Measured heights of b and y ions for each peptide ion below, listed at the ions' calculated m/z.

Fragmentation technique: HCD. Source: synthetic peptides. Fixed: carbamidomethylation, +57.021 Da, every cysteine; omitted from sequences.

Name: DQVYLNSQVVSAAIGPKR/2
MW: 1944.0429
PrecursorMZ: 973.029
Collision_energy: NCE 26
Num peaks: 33
175.119 16 y1+
244.093 67 b2+
343.161 94 b3+
400.267 10 y3+
457.288 60 y4+
506.225 54 b4+
570.372 21 y5+
606.857 3 y12++
619.309 28 b5+
641.409 32 y6+
663.878 12 y13++
712.446 18 y7+
720.420 26 y14++
733.352 10 b6+
799.478 73 y8+
801.952 68 y15++
820.384 12 b7+
851.486 33 y16++
898.547 63 y9+
915.515 38 y17++
948.442 8 b8+
997.615 46 y10+
1047.510 20 b9+
1125.674 31 y11+
1146.579 12 b10+
1212.706 73 y12+
1233.611 3 b11+
1326.749 100 y13+
1375.685 6 b13+
1439.833 58 y14+
1488.769 4 b14+
1602.896 34 y15+
1701.965 4 y16+

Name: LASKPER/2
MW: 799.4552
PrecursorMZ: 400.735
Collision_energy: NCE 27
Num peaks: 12
175.119 19 y1+
185.128 26 b2+
265.158 6 y4++
272.160 4 b3+
304.162 1 y2+
308.674 40 y5++
344.193 72 y6++
401.214 100 y3+
529.309 15 y4+
616.341 98 y5+
626.351 2 b6+
687.378 35 y6+

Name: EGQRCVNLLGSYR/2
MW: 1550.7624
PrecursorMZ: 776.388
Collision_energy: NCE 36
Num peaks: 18
175.119 80 y1+
338.182 18 y2+
422.690 13 b7++
425.214 5 y3+
471.231 27 b4+
482.236 55 y4+
595.320 36 y5+
708.404 31 y6+
711.867 100 y12++
822.447 65 y7+
844.373 28 b7+
921.515 40 y8+
957.457 28 b8+
1070.541 24 b9+
1081.546 62 y9+
1127.563 15 b10+
1214.595 14 b11+
1377.658 5 b12+

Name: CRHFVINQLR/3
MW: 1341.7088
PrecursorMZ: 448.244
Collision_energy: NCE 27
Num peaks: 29
159.073 1 b2++
175.119 7 y1+
208.634 1 y3++
227.603 8 b3++
265.656 1 y4++
288.203 5 y2+
301.137 61 b4++
317.139 5 b2+
322.198 5 y5++
350.671 50 b5++
371.732 1 y6++
407.213 9 b6++
416.262 12 y3+
445.266 1 y7++
454.198 64 b3+
464.235 6 b7++
513.796 1 y8++
528.264 3 b8++
530.305 78 y4+
584.806 1 b9++
591.846 1 y9++
601.266 41 b4+
643.389 100 y5+
700.335 30 b5+
742.457 22 y6+
813.419 2 b6+
889.525 3 y7+
927.462 1 b7+
1055.520 1 b8+

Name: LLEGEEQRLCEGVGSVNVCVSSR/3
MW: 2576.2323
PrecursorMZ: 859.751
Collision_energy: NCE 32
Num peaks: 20
175.119 16 y1+
227.175 81 b2+
349.183 18 y3+
356.218 11 b3+
448.251 10 y4+
608.282 68 y5+
707.350 34 y6+
707.835 12 b12++
821.393 77 y7+
920.462 32 y8+
953.965 19 y17++
955.484 20 b8+
1007.494 23 y9+
1018.486 13 y18++
1064.515 100 y10+
1065.501 77 b19++
1068.568 12 b9+
1111.518 35 y20++
1220.605 19 y12+
1232.581 12 y22++

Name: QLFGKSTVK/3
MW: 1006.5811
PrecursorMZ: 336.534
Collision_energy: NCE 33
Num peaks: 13
147.113 100 y1+
242.150 5 b2+
246.181 36 y2+
281.682 3 y5++
287.671 2 b5++
310.192 24 y6++
347.229 18 y3+
383.727 19 y7++
434.261 76 y4+
562.356 12 y5+
574.335 5 b5+
619.377 56 y6+
766.446 7 y7+

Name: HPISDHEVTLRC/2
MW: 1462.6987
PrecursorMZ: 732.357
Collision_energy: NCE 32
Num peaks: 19
179.048 21 y1+
235.119 56 b2+
335.150 4 y2+
348.203 4 b3+
457.729 8 y7++
549.281 13 y4+
550.262 9 b5+
558.759 15 y9++
615.301 13 y10++
643.336 16 b11++
648.350 14 y5+
663.827 100 y11++
777.392 11 y6+
914.451 39 y7+
915.432 12 b8+
1029.478 8 y8+
1116.510 38 y9+
1229.594 32 y10+
1326.647 23 y11+

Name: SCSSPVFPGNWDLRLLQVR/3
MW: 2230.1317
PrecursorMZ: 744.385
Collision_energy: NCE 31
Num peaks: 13
175.119 9 y1+
248.070 32 b2+
335.102 8 b3+
422.134 2 b4+
449.303 7 y7++
685.389 3 y11++
733.915 55 y12++
807.449 31 y13++
856.983 9 y14++
897.599 3 y7+
905.510 100 y15++
949.026 22 y16++
992.542 46 y17++

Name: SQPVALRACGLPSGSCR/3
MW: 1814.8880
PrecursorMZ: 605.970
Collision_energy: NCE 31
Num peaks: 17
175.119 1 y1+
216.098 14 b2+
332.148 9 y6++
422.182 1 y3+
479.203 1 y4+
566.235 3 y5+
610.785 1 y11++
663.288 13 y6+
667.327 3 y12++
702.845 16 y13++
752.380 7 y14++
776.372 1 y7+
800.906 100 y15++
833.393 1 y8+
993.424 1 y9+
1064.461 1 y10+
1153.615 1 b11+

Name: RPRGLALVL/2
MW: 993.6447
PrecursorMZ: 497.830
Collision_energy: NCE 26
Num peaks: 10
132.102 100 y1+
231.170 16 y2+
254.161 10 b2+
326.206 8 b6++
382.748 34 b7++
410.262 13 b3+
432.282 73 b8++
741.498 18 y7+
764.489 12 b7+
838.551 14 y8+

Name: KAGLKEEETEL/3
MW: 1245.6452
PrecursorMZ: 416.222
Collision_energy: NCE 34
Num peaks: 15
132.102 100 y1+
200.139 8 b2+
257.161 4 b3+
261.145 1 y2+
314.195 2 b6++
370.245 16 b4+
378.716 6 b7++
443.237 5 b8++
493.761 9 b9++
498.340 6 b5+
558.283 3 b10++
627.382 3 b6+
756.425 5 b7+
885.468 5 b8+
986.515 3 b9+

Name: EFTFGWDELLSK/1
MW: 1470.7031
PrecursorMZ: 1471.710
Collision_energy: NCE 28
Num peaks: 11
460.313 33 y4+
589.356 100 y5+
704.383 56 y6+
768.335 32 b6+
883.362 25 b7+
947.483 57 y8+
1012.405 63 b8+
1094.552 43 y9+
1125.489 77 b9+
1195.599 28 y10+
1238.573 28 b10+

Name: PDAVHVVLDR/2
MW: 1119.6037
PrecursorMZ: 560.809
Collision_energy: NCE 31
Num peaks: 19
175.119 100 y1+
213.087 11 b2+
284.124 19 b3+
290.146 4 y2+
369.716 8 y6++
383.193 6 b4+
403.230 8 y3+
419.251 5 y7++
454.769 8 y8++
502.298 18 y4+
512.283 9 y9++
520.251 7 b5+
601.367 17 y5+
619.320 12 b6+
718.388 7 b7+
738.426 39 y6+
908.531 8 y8+
946.499 56 b9+
1023.558 9 y9+